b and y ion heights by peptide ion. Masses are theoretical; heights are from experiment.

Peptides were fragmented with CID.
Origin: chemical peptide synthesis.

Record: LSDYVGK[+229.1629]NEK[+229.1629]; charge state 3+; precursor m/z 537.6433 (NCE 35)
m/z 201.123 (I=2) b2
m/z 316.150 (I=5) b3
m/z 376.276 (I=26) y1
m/z 479.214 (I=10) b4
m/z 488.813 (I=9) y4²⁺
m/z 496.784 (I=33) b7²⁺
m/z 505.318 (I=16) y2
m/z 517.324 (I=100) y5²⁺
m/z 553.806 (I=6) b8²⁺
m/z 566.858 (I=45) y6²⁺
m/z 578.282 (I=19) b5
m/z 618.327 (I=16) b9²⁺
m/z 619.361 (I=37) y3
m/z 635.304 (I=2) b6
m/z 648.390 (I=13) y7²⁺
m/z 705.903 (I=21) y8²⁺
m/z 749.419 (I=6) y9²⁺

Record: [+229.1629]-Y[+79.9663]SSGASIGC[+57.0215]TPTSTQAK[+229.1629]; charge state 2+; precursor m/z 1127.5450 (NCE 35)
m/z 376.276 (I=14) y1
m/z 447.313 (I=13) y2
m/z 473.200 (I=8) b1
m/z 560.232 (I=3) b2
m/z 575.371 (I=10) y3
m/z 647.264 (I=3) b3
m/z 676.419 (I=13) y4
m/z 704.285 (I=8) b4
m/z 763.451 (I=17) y5
m/z 775.323 (I=22) b5
m/z 775.906 (I=5) y13²⁺
m/z 804.417 (I=2) y14²⁺
m/z 862.355 (I=4) b6
m/z 864.499 (I=4) y6
m/z 891.449 (I=1) y16²⁺
m/z 961.552 (I=100) y7
m/z 975.439 (I=9) b7
m/z 1032.460 (I=25) b8
m/z 1062.599 (I=35) y8
m/z 1192.491 (I=15) b9
m/z 1222.630 (I=13) y9
m/z 1279.651 (I=75) y10
m/z 1293.538 (I=8) b10
m/z 1392.735 (I=19) y11
m/z 1479.767 (I=20) y12
m/z 1491.639 (I=2) b12
m/z 1550.805 (I=6) y13
m/z 1607.826 (I=7) y14
m/z 1694.858 (I=5) y15
m/z 1781.890 (I=9) y16
m/z 1807.777 (I=5) b15
m/z 1878.814 (I=9) b16

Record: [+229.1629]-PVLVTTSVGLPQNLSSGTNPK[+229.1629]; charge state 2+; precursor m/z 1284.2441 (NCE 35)
m/z 376.276 (I=2) y1
m/z 426.291 (I=5) b2
m/z 473.328 (I=14) y2
m/z 539.375 (I=13) b3
m/z 587.371 (I=4) y3
m/z 637.849 (I=3) y10²⁺
m/z 638.444 (I=17) b4
m/z 688.419 (I=1) y4
m/z 739.492 (I=9) b5
m/z 745.441 (I=4) y5
m/z 832.473 (I=6) y6
m/z 840.539 (I=9) b6
m/z 919.505 (I=13) y7
m/z 927.571 (I=11) b7
m/z 1015.060 (I=1) y18²⁺
m/z 1026.640 (I=10) b8
m/z 1032.589 (I=4) y8
m/z 1083.661 (I=35) b9
m/z 1146.632 (I=5) y9
m/z 1196.745 (I=67) b10
m/z 1371.743 (I=100) y11
m/z 1421.857 (I=2) b12
m/z 1484.827 (I=8) y12
m/z 1535.899 (I=2) b13
m/z 1541.849 (I=43) y13
m/z 1640.917 (I=10) y14
m/z 1648.984 (I=6) b14
m/z 1727.949 (I=9) y15
m/z 1736.016 (I=3) b15
m/z 1823.048 (I=1) b16
m/z 1828.997 (I=6) y16
m/z 1930.044 (I=8) y17
m/z 1981.117 (I=2) b18

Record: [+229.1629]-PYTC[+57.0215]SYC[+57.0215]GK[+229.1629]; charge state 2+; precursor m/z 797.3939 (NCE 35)
m/z 327.223 (I=2) b1
m/z 376.276 (I=22) y1
m/z 433.297 (I=42) y2
m/z 490.286 (I=54) b2
m/z 502.231 (I=3) y6²⁺
m/z 552.754 (I=3) y7²⁺
m/z 591.334 (I=48) b3
m/z 593.328 (I=73) y3
m/z 634.286 (I=3) y8²⁺
m/z 751.365 (I=89) b4
m/z 756.391 (I=59) y4
m/z 838.397 (I=35) b5
m/z 843.423 (I=82) y5
m/z 1001.460 (I=37) b6
m/z 1003.454 (I=92) y6
m/z 1104.502 (I=100) y7
m/z 1161.491 (I=34) b7
m/z 1218.512 (I=18) b8
m/z 1267.565 (I=31) y8

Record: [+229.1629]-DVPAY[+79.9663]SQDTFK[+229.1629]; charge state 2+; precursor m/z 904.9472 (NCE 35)
m/z 345.197 (I=50) b1
m/z 376.276 (I=13) y1
m/z 444.266 (I=59) b2
m/z 523.344 (I=7) y2
m/z 541.318 (I=2) b3
m/z 612.355 (I=6) b4
m/z 624.392 (I=52) y3
m/z 634.792 (I=1) y8²⁺
m/z 683.318 (I=8) y9²⁺
m/z 732.852 (I=3) y10²⁺
m/z 739.419 (I=7) y4
m/z 855.385 (I=100) b5
m/z 867.477 (I=4) y5
m/z 942.417 (I=2) b6
m/z 954.509 (I=10) y6
m/z 1070.476 (I=4) b7
m/z 1185.503 (I=38) b8
m/z 1197.539 (I=6) y7
m/z 1268.576 (I=12) y8
m/z 1286.550 (I=3) b9
m/z 1365.629 (I=96) y9
m/z 1433.619 (I=2) b10
m/z 1464.697 (I=17) y10

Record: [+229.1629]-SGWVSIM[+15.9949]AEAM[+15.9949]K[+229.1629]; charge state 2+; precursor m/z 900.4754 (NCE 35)
m/z 376.276 (I=75) y1
m/z 560.303 (I=50) b3
m/z 594.348 (I=25) y3
m/z 659.371 (I=75) b4
m/z 859.488 (I=100) b6
m/z 1077.560 (I=25) b8
m/z 1141.579 (I=25) y8
m/z 1206.603 (I=25) b9

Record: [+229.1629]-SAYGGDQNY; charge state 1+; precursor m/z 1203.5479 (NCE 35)
m/z 388.239 (I=5) b2
m/z 551.303 (I=13) b3
m/z 608.324 (I=7) b4
m/z 665.346 (I=6) b5
m/z 780.373 (I=100) b6
m/z 816.316 (I=3) y7
m/z 887.353 (I=2) y8
m/z 908.431 (I=21) b7
m/z 1022.474 (I=33) b8

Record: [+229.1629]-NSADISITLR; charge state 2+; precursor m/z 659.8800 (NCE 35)
m/z 288.203 (I=1) y2
m/z 344.213 (I=9) b1
m/z 389.251 (I=4) y3
m/z 431.245 (I=6) b2
m/z 502.335 (I=7) y4
m/z 589.367 (I=6) y5
m/z 617.309 (I=95) b4
m/z 702.451 (I=100) y6
m/z 730.393 (I=14) b5
m/z 817.478 (I=21) y7
m/z 888.515 (I=9) y8
m/z 930.509 (I=9) b7
m/z 975.547 (I=14) y9
m/z 1031.557 (I=10) b8
m/z 1144.641 (I=9) b9

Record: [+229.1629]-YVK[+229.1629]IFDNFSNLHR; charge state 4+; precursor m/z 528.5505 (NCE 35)
m/z 175.119 (I=6) y1
m/z 213.135 (I=2) y3²⁺
m/z 270.156 (I=3) y4²⁺
m/z 312.178 (I=16) y2
m/z 313.672 (I=1) y5²⁺
m/z 393.234 (I=1) b1
m/z 444.228 (I=14) y7²⁺
m/z 481.826 (I=67) b4²⁺
m/z 501.741 (I=3) y8²⁺
m/z 539.305 (I=38) y4
m/z 540.633 (I=10) y11³⁺
m/z 612.873 (I=57) b6²⁺
m/z 626.337 (I=59) y5
m/z 631.817 (I=3) y10²⁺
m/z 646.361 (I=7) b12³⁺
m/z 669.895 (I=100) b7²⁺
m/z 743.429 (I=24) b8²⁺
m/z 773.405 (I=6) y6
m/z 786.945 (I=11) b9²⁺
m/z 843.966 (I=8) b10²⁺
m/z 900.508 (I=3) b11²⁺

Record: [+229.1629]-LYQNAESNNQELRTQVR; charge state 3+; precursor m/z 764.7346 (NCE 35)
m/z 252.150 (I=1) y4²⁺
m/z 274.187 (I=2) y2
m/z 330.201 (I=2) y5²⁺
m/z 343.254 (I=20) b1
m/z 386.743 (I=35) y6²⁺
m/z 402.246 (I=6) y3
m/z 451.264 (I=2) y7²⁺
m/z 503.294 (I=24) y4
m/z 506.318 (I=19) b2
m/z 515.294 (I=5) y8²⁺
m/z 572.315 (I=7) y9²⁺
m/z 629.337 (I=5) y10²⁺
m/z 634.376 (I=28) b3
m/z 672.853 (I=100) y11²⁺
m/z 737.374 (I=15) y12²⁺
m/z 748.419 (I=41) b4
m/z 772.479 (I=4) y6
m/z 819.456 (I=19) b5
m/z 829.914 (I=23) y14²⁺
m/z 893.943 (I=33) y15²⁺
m/z 895.455 (I=19) b13²⁺
m/z 901.521 (I=2) y7
m/z 945.979 (I=8) b14²⁺
m/z 948.499 (I=52) b6
m/z 975.475 (I=99) y16²⁺
m/z 1010.008 (I=63) b15²⁺
m/z 1029.580 (I=3) y8
m/z 1035.531 (I=7) b7
m/z 1059.542 (I=78) b16²⁺
m/z 1149.574 (I=8) b8
m/z 1263.617 (I=4) b9
m/z 1391.675 (I=1) b10
m/z 1520.718 (I=8) b11

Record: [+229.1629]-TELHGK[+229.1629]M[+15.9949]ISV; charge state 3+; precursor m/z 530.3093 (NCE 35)
m/z 355.705 (I=5) b4²⁺
m/z 384.216 (I=2) b5²⁺
m/z 460.260 (I=13) b2
m/z 508.792 (I=100) y7²⁺
m/z 562.845 (I=4) b6²⁺
m/z 565.334 (I=6) y8²⁺
m/z 573.345 (I=8) b3
m/z 636.363 (I=1) b7²⁺
m/z 710.403 (I=3) b4
m/z 879.517 (I=3) y6

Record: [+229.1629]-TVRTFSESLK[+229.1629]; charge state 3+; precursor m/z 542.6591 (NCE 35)
m/z 188.642 (I=5) y1²⁺
m/z 293.697 (I=21) b3²⁺
m/z 331.218 (I=8) b1
m/z 344.221 (I=6) b4²⁺
m/z 376.276 (I=100) y1
m/z 396.737 (I=1) y5²⁺
m/z 417.755 (I=10) b5²⁺
m/z 430.286 (I=15) b2
m/z 461.271 (I=10) b6²⁺
m/z 470.271 (I=7) y6²⁺
m/z 489.360 (I=48) y2
m/z 520.795 (I=73) y7²⁺
m/z 525.793 (I=92) b7²⁺
m/z 569.309 (I=40) b8²⁺
m/z 576.392 (I=98) y3
m/z 586.387 (I=6) b3
m/z 598.845 (I=8) y8²⁺
m/z 625.851 (I=18) b9²⁺
m/z 648.380 (I=13) y9²⁺
m/z 687.435 (I=8) b4
m/z 705.434 (I=27) y4
m/z 792.466 (I=24) y5
m/z 834.503 (I=1) b5
m/z 921.536 (I=4) b6
m/z 939.535 (I=12) y6
m/z 1040.583 (I=10) y7
m/z 1050.578 (I=6) b7
m/z 1137.610 (I=5) b8
m/z 1250.694 (I=2) b9